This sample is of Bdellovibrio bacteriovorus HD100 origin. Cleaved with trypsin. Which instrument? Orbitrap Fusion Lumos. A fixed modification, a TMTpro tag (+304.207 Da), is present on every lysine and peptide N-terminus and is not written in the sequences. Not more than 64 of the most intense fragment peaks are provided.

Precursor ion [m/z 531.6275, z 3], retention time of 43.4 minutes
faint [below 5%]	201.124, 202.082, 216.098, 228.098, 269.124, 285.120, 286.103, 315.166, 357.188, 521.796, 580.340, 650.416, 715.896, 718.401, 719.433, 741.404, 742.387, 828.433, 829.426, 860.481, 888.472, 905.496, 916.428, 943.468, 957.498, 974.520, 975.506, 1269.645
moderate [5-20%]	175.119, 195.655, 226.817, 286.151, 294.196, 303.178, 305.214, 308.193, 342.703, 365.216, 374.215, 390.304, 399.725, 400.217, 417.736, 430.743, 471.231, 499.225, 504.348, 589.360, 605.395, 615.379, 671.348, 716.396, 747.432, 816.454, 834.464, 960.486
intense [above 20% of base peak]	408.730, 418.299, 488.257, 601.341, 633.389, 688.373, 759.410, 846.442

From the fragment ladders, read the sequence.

The precursor appears at m/z 531.6275 with charge 3+; its neutral mass is 1591.861 Da.

y ladder as read from the C-terminus, with water plus a proton (19.018) as the base:
y1 175.119: +156.101 = R
y2 303.178: +128.059 = Q
y3 374.215: +71.037 = A
y4 488.257: +114.042 = N
y5 601.341: +113.084 = L/I
y6 688.373: +87.032 = S
y7 759.410: +71.037 = A
y8 846.442: +87.032 = S
y9 960.486: +114.044 = N
Delta mass, final y ion to intact peptide (MH+): 632.38 = residues not identified by this step

b series from the N-terminal end, starting value H+ (1.007):
b1 418.299: +417.292 = L/I with the terminal +304.21
b3 633.389: +215.090 = possibly N + T, or Q + S
b4 747.432: +114.043 = N
b5 834.464: +87.032 = S
b6 905.496: +71.032 = A

Together the steps give L[215.090]NSASLNAQR, with each open stretch written as its mass. I and L are not distinguished.

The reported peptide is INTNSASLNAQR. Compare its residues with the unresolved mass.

NT weighs 215.091, for the gap of 215.090.
The peptide's calculated mass is 1591.860 Da.

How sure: 99%
Matched peaks: 688.373 is y6 | 418.299 is b1 | 488.257 is y4 | 633.389 is b3 | 759.410 is y7 | 601.341 is y5 | 846.442 is y8 | 374.215 is y3 | 615.379 is b3-H2O | 747.432 is b4 | 175.119 is y1 | 390.304 is a1 | 471.231 is y4-NH3 | 305.214 is intact tag | 816.454 is b5-H2O | 286.151 is y2-NH3 | 605.395 is a3 | 671.348 is y6-NH3 | 960.486 is y9 | 504.348 is a2 | 834.464 is b5 | 303.178 is y2 | 216.098 is NT internal | 357.188 is y3-NH3 | 315.166 is SLN internal | 974.520 is b7-H2O | 828.433 is y8-H2O | 201.124 is SL internal | 202.082 is NS internal | 943.468 is y9-NH3 | 975.506 is b7-NH3 | 741.404 is y7-H2O | 719.433 is a4 | 888.472 is b6-NH3 | 905.496 is b6 | 742.387 is y7-NH3